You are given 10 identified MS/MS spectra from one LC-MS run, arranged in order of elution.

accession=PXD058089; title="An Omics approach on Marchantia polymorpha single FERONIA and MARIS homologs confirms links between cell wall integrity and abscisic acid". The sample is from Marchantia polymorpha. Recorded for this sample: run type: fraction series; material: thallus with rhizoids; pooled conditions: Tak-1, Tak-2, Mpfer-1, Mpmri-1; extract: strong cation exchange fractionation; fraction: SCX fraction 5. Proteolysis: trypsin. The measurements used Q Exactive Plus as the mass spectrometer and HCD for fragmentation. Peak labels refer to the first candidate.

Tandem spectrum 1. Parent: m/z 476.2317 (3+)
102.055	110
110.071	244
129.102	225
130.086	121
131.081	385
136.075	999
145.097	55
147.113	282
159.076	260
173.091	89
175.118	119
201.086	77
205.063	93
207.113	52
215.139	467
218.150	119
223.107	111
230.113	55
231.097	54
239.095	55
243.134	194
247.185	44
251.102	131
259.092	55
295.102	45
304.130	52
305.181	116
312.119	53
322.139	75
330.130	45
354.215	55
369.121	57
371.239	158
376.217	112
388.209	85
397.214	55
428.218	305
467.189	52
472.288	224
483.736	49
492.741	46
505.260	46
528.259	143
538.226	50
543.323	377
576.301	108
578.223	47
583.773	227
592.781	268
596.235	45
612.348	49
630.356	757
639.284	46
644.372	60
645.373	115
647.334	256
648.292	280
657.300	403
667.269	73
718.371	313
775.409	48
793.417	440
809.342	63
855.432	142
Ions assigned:
a(2)	215.139
y(13)^2	657.300
AS-28 internal	131.081
y(8)	718.371
y(9)^2	428.218
y(1)	147.113
y(13)-18^2	648.292
y(12)^2	592.781
AS internal	159.076
y(7)	647.334
imm. H	110.071
y(12)-18^2	583.773
y(1)-18	129.102
b(2)	243.134
y(11)^2	528.259
y(9)	855.432
y(1)-17	130.086
y(2)	218.150
y(3)	305.181
y(4)	376.217
imm. E	102.055
y(6)	576.301
EA-28 internal	173.091
EA internal	201.086
EE internal	259.092
ASA internal	230.113
EE-28 internal	231.097
EEA-18 internal	312.119
EAEH internal	467.189
y(10)-18^2	483.736
y(5)	505.260
y(10)^2	492.741
EEA internal	330.130
Proposed peptide: IEEAEHAAAEASAK
Est. probability: 99%
Calculated monoisotopic mass: 1425.6736 Da
Precursor error: -0.2 ppm
Measured neutral mass: 1425.673 Da
Order not fixed by the main ion series: none

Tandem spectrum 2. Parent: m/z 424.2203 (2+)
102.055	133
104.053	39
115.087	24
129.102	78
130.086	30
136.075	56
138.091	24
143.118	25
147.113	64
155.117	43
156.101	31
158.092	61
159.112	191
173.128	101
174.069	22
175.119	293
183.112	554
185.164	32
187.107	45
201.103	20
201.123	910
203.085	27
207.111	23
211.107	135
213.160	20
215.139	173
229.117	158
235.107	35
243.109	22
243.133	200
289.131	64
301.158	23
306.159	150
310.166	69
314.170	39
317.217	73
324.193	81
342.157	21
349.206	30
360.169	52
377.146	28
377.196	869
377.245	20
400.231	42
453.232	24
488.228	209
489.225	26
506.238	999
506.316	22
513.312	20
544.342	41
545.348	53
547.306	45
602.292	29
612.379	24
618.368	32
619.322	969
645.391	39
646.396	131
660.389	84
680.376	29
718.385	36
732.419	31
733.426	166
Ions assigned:
y(4)	506.238
y(5)	619.322
a(2)	201.123
y(3)	377.196
y(1)	175.119
y(4)-18	488.228
LE internal	243.133
LE-28 internal	215.139
b(2)	229.117
y(2)	306.159
b(2)-18	211.107
a(1)	102.055
b(3)-18	324.193
y(5)^2	310.166
y(2)-17	289.131
y(1)-17	158.092
y(3)-17	360.169
imm. M	104.053
LEA internal	314.170
y(6)	718.385
VL-28 internal	185.164
y(5)-17	602.292
AM internal	203.085
b(4)-18	453.232
y(5)-18^2	301.158
VL internal	213.160
Proposed peptide: EVLEAMR
Est. probability: 99%
Calculated monoisotopic mass: 846.4269 Da
Precursor error: -1.1 ppm
Measured neutral mass: 846.426 Da
Order not fixed by the main ion series: none
Probably co-isolated: LSTGAVGIK/2 at m/z 423.26, with y(1) 147.113, y(3) 317.217, y(6) 544.342, y(7) 645.391, y(8) 732.419

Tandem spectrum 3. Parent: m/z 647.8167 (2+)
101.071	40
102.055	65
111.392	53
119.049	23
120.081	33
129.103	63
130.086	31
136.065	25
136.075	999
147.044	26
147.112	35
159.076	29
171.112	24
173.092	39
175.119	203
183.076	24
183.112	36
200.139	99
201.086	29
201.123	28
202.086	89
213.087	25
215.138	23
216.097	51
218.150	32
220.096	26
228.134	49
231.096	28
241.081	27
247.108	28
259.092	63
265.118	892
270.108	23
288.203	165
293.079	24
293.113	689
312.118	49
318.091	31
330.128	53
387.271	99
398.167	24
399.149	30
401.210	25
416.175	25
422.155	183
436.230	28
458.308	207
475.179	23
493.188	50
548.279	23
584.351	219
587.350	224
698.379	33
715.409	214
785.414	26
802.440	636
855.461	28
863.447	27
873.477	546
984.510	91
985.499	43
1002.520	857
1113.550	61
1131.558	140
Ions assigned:
imm. Y	136.075
a(2)	265.118
y(9)	1002.520
b(2)	293.113
y(7)	802.440
y(8)	873.477
y(5)	587.350
y(6)	715.409
y(4)	458.308
y(1)	175.119
b(3)	422.155
y(2)	288.203
y(10)	1131.558
y(3)	387.271
y(9)-18	984.510
imm. E	102.055
EE internal	259.092
y(10)-18	1113.550
EEA internal	330.128
SQ internal	216.097
b(4)	493.188
EEA-18 internal	312.118
y(9)-17	985.499
imm. Q	101.071
EA-28 internal	173.092
y(6)-17	698.379
AS internal	159.076
EA internal	201.086
EE-28 internal	231.096
y(8)-18	855.461
EE-18 internal	241.081
y(7)-17	785.414
EASQ internal	416.175
AV internal	171.112
EA-18 internal	183.076
b(4)-18	475.179
Proposed peptide: YEEASQEAVLR
Est. probability: 99%
Calculated monoisotopic mass: 1293.6201 Da
Precursor error: -1.0 ppm
Measured neutral mass: 1293.619 Da
Order not fixed by the main ion series: none

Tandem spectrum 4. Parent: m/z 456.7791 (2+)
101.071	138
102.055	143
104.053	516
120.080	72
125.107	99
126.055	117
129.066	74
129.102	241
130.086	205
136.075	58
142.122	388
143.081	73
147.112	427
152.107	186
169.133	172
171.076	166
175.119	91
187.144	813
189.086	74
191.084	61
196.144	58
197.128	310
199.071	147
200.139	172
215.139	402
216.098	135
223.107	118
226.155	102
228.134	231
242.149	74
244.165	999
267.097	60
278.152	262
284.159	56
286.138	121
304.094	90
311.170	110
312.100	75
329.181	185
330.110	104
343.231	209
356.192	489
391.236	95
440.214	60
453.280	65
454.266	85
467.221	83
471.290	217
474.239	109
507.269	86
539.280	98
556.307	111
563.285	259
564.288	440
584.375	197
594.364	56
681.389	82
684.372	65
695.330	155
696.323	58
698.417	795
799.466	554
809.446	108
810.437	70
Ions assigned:
y(2)	244.165
a(2)	187.144
y(6)	698.417
y(7)	799.466
NIQ internal	356.192
y(1)	147.112
b(2)	215.139
b(2)-18	197.128
y(1)-18	129.102
NI internal	228.134
y(4)	471.290
y(3)	343.231
y(1)-17	130.086
y(5)	584.375
b(3)	329.181
NI-28 internal	200.139
imm. Q	101.071
TN internal	216.098
b(3)-18	311.170
y(2)-18	226.155
y(4)-17	454.266
y(6)-17	681.389
IQ internal	242.149
y(4)-18	453.280
Proposed peptide: LTNIQVPK
Est. probability: 99%
Calculated monoisotopic mass: 911.5440 Da
Precursor error: -0.4 ppm
Measured neutral mass: 911.544 Da
Order not fixed by the main ion series: none

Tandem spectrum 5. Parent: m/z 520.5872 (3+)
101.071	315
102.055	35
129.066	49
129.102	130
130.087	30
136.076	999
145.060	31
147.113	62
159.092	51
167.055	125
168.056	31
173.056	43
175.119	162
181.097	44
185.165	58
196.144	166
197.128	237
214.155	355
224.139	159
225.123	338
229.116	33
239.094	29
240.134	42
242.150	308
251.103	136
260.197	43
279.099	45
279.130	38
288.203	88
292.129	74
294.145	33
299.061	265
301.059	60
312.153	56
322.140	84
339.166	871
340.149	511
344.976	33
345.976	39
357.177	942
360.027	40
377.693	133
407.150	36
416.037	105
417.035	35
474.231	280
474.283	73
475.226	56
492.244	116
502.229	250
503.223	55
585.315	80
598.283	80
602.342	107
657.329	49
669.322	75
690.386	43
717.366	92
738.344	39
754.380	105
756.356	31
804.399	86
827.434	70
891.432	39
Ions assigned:
imm. Q	101.071
y(1)	175.119
y(4)	602.342
y(5)	717.366
y(2)	288.203
y(6)	804.399
y(4)-17	585.315
b(6)	598.283
b(7)	669.322
y(3)	474.283
imm. W	159.092
b(2)	173.056
y(7)	891.432
b(8)-18	738.344
imm. E	102.055
a(2)	145.060
b(8)	756.356
Proposed peptide: DGEKPAASSDQWLR
Est. probability: 90%
Calculated monoisotopic mass: 1558.7376 Da
Precursor error: +1.4 ppm
Measured neutral mass: 1558.740 Da
Order not fixed by the main ion series: D1-G2, E3-A6

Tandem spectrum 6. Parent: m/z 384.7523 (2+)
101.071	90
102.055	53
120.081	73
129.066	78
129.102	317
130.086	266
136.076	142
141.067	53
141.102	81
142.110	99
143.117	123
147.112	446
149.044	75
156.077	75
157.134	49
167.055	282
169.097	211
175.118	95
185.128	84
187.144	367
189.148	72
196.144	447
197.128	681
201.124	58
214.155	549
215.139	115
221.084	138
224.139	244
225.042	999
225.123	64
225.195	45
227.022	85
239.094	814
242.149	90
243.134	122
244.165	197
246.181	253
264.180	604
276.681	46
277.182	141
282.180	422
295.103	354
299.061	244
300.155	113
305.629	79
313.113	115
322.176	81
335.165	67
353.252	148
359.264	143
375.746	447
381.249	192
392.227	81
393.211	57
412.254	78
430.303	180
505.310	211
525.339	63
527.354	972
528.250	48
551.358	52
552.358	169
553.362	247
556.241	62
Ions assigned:
y(5)	527.354
y(5)^2	264.180
a(2)	214.155
parent-18^2	375.746
y(1)	147.112
LPA internal	282.180
y(1)-18	129.102
y(1)-17	130.086
y(2)	246.181
b(2)-18	224.139
b(5)-18	505.310
PALV internal	381.249
y(4)	430.303
y(3)	359.264
b(2)	242.149
a(1)	101.071
b(3)-17	322.176
b(4)-18	392.227
b(2)-17	225.123
b(4)-17	393.211
Proposed peptide: QLPALVK
Est. probability: 98%
Calculated monoisotopic mass: 767.4905 Da
Precursor error: -0.6 ppm
Organism: Marchantia polymorpha
Measured neutral mass: 767.490 Da
Order not fixed by the main ion series: Q1-L2

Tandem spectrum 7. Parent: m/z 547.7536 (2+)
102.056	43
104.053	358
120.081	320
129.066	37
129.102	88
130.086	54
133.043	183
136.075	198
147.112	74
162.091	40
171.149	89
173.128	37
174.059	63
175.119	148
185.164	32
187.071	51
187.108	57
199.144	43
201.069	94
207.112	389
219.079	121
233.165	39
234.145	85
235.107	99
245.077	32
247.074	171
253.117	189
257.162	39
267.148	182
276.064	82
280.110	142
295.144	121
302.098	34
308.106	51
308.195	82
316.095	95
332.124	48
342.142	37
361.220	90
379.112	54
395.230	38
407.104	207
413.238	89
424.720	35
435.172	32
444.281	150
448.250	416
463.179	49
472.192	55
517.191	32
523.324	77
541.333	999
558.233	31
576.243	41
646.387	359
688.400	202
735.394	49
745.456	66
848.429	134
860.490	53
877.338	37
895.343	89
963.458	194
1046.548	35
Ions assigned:
y(5)	541.333
imm. M	104.053
imm. F	120.081
b(3)	407.104
y(6)	688.400
y(8)	963.458
imm. C(cam)	133.043
b(2)	247.074
y(4)	444.281
C[Carbamidomethyl]F-28 internal	280.110
y(7)	848.429
a(2)	219.079
y(1)-18	129.102
y(2)	234.145
PPL internal	308.195
DC[Carbamidomethyl] internal	276.064
y(5)-18	523.324
y(1)	147.112
a(3)	379.112
y(1)-17	130.086
C[Carbamidomethyl]F internal	308.106
PPLS internal	395.230
y(7)^2	424.720
Proposed peptide: MDC[Carbamidomethyl]FPPLSK
Est. probability: 99%
Calculated monoisotopic mass: 1093.4936 Da
Precursor error: -0.9 ppm
Measured neutral mass: 1093.493 Da
Order not fixed by the main ion series: P6-L7
Probably co-isolated: SFSGSGAGEDVVVSSVR/3 at m/z 547.27, with y(1) 175.119, b(2) 235.107, y(3) 361.220, y(4) 448.250, y(6) 646.387, y(7) 745.456, b(10) 895.343, y(10) 1046.548

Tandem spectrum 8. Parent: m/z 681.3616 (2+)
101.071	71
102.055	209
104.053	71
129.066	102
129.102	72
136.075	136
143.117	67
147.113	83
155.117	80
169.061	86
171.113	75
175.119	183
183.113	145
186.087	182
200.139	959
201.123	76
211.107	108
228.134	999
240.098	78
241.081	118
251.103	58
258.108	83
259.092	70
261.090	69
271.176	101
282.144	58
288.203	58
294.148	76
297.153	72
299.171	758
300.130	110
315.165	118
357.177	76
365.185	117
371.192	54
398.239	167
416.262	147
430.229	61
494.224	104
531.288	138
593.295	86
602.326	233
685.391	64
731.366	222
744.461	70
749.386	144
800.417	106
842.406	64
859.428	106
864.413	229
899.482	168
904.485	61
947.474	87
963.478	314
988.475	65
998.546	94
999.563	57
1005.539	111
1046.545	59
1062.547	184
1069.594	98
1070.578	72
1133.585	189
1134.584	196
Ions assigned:
b(2)	228.134
a(2)	200.139
b(3)	299.171
y(9)	963.478
y(8)	864.413
imm. E	102.055
y(11) iso1	1134.584
y(11)	1133.585
y(10)	1062.547
y(9)-64	899.482
b(4)	398.239
y(7)	749.386
y(3)	365.185
b(2)-17	211.107
y(8)-64	800.417
y(4)	494.224
a(3)	271.176
y(11)-64	1069.594
y(10)-64	998.546
y(5)	593.295
y(1)	147.113
y(2)	294.148
AV internal	171.113
y(1)-18	129.102
imm. M	104.053
AV-28 internal	143.117
y(7)-64	685.391
y(4)-64	430.229
b(3)-17	282.144
VVDG internal	371.192
Proposed peptide: NLAVVDGVVEAM[Oxidation]K picked at isotope +1
Est. probability: 90%
Calculated monoisotopic mass: 1359.7068 Da
Measured neutral mass: 1360.709 Da (M+1 peak)
Order not fixed by the main ion series: N1-L2, G7-V8

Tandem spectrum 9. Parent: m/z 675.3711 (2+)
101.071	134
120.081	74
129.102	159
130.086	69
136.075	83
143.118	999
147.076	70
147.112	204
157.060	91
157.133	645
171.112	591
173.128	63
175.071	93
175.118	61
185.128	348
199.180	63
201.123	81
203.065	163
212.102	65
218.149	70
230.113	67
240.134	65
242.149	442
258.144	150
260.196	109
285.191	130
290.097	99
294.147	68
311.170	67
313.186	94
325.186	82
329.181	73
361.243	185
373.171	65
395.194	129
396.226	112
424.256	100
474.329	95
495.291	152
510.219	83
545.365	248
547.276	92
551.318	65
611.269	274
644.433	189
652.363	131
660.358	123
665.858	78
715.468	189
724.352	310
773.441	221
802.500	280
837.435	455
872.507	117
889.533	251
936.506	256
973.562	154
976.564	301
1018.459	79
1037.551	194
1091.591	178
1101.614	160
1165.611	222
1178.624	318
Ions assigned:
a(2)	157.133
y(7)	837.435
b(3)	242.149
b(2)	185.128
y(6)	724.352
y(5)	611.269
y(8)	936.506
y(11)	1165.611
y(7)-64	773.441
y(1)	147.112
y(9)	1037.551
y(11)-64	1101.614
y(1)-18	129.102
b(6)-18	495.291
a(4)	285.191
y(3)	395.194
y(6)-64	660.358
y(8)-64	872.507
b(5)-18	396.226
b(4)	313.186
y(4)	510.219
GATV internal	329.181
y(1)-17	130.086
y(2)	294.147
GAT internal	230.113
GAT-18 internal	212.102
Proposed peptide: ALGATVLITDTM[Oxidation]K
Est. probability: 99%
Calculated monoisotopic mass: 1348.7272 Da
Precursor error: +0.3 ppm
Organism: Marchantia polymorpha
Measured neutral mass: 1348.728 Da
Order not fixed by the main ion series: A1-L2

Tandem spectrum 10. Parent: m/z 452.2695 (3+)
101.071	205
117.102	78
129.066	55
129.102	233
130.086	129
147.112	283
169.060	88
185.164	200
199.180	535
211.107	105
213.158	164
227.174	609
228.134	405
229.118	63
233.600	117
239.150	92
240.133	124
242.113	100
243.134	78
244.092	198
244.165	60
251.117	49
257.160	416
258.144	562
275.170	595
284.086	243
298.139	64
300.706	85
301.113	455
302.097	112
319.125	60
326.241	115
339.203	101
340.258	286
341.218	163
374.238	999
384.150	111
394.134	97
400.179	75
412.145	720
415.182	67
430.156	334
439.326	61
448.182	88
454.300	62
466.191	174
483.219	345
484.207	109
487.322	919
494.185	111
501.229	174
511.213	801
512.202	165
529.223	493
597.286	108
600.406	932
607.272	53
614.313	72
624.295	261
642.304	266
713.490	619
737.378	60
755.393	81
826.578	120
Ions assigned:
y(3)	374.238
y(5)	600.406
y(4)	487.322
b(5)-18	511.213
b(4)-18	412.145
y(6)	713.490
LL internal	227.174
y(2)	275.170
y(2)-17	258.144
LL-28 internal	199.180
b(5)	529.223
GDQ internal	301.113
y(2)-18	257.160
QV internal	228.134
b(4)	430.156
LLL internal	340.258
y(1)	147.112
b(6)	642.304
b(6)-18	624.295
b(3)-18	284.086
y(1)-18	129.102
imm. Q	101.071
VL-28 internal	185.164
DQ internal	244.092
a(5)	501.229
b(5)-17	512.202
VL internal	213.158
QVL internal	341.218
y(1)-17	130.086
y(7)	826.578
VLL internal	326.241
b(3)	302.097
b(2)-18	169.060
y(5)^2	300.706
b(7)	755.393
GDQV internal	400.179
a(6)	614.313
QVLL internal	454.300
VLLL internal	439.326
y(4)^2	244.165
b(7)-18	737.378
Proposed peptide: EGDQVLLLIVQK
Est. probability: 99%
Calculated monoisotopic mass: 1353.7868 Da
Precursor error: -0.1 ppm
Organism: Marchantia polymorpha
Measured neutral mass: 1353.787 Da
Order not fixed by the main ion series: E1-D3